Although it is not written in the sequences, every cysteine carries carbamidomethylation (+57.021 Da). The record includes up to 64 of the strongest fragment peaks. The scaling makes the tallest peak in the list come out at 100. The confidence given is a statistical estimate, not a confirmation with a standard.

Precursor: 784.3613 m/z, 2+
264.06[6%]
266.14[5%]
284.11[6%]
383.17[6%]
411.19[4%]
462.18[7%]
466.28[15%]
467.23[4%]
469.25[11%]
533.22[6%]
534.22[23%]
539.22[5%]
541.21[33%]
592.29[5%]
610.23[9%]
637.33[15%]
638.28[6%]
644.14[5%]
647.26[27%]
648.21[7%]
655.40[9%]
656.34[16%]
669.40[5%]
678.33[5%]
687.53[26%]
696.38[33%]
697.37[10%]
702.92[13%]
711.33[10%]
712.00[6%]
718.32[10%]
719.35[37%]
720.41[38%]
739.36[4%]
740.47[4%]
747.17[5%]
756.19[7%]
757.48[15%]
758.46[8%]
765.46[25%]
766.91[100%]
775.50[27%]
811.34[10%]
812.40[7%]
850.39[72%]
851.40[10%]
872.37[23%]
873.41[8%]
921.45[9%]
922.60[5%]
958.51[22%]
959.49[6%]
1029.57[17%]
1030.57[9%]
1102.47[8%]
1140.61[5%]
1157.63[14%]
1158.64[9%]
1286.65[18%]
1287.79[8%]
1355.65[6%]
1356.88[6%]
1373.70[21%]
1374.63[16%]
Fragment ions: 466.28 -> y3; 696.38 -> y5; 811.34 -> y6; 958.51 -> y7; 1029.57 -> y8; 1157.63 -> y9; 1286.65 -> y10; 1373.70 -> y11; 687.53 -> y11²⁺; 411.19 -> b4; 539.22 -> b5; 610.23 -> b6; 757.48 -> b7; 872.37 -> b8; 1102.47 -> b10; 711.33 -> b12²⁺; 1140.61 -> y9-NH3; 1355.65 -> y11-H2O; 264.06 -> b3-H2O; 592.29 -> b6-H2O; 739.36 -> b7-H2O; 383.17 -> a4; 775.50 -> precursor-H2O²⁺; 467.23 -> y3+i; 697.37 -> y5+i; 758.46 -> b7+i; 873.41 -> b8+i; 959.49 -> y7+i; 1030.57 -> y8+i; 1158.64 -> y9+i; 1287.79 -> y10+i; 1374.63 -> y11+i
First choice: GHSEQAFDTEYRK
Conf.: 99%
Modifications: none
Molecular formula: C67H98N20O24
Theoretical neutral mass: 1566.7063 Da
Mass error: +1.1 ppm
Bond coverage: 9 of 12
Protein's organism: Thermaerobacillus caldiproteolyticus
Residues the ladder does not order: G1-H2, T9-E10, Y11-R12

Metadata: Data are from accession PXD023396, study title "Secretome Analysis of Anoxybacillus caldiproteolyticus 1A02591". The sample was sourced from Thermaerobacillus caldiproteolyticus. Sample details: strain: 1A02591; material: culture supernatant (secretome); medium: casein medium (0.3% casein, 0.2% yeast extract, artificial seawater, pH 7.5); time: 12 h growth at 55°C; extract: TCA/acetone precipitated proteins, trypsin digest; genome: JAEILW000000000. Digested with trypsin. Fragmentation was carried out by CID, with LTQ Orbitrap Elite as the instrument. Fragment m/z values are accurate only to about 0.5.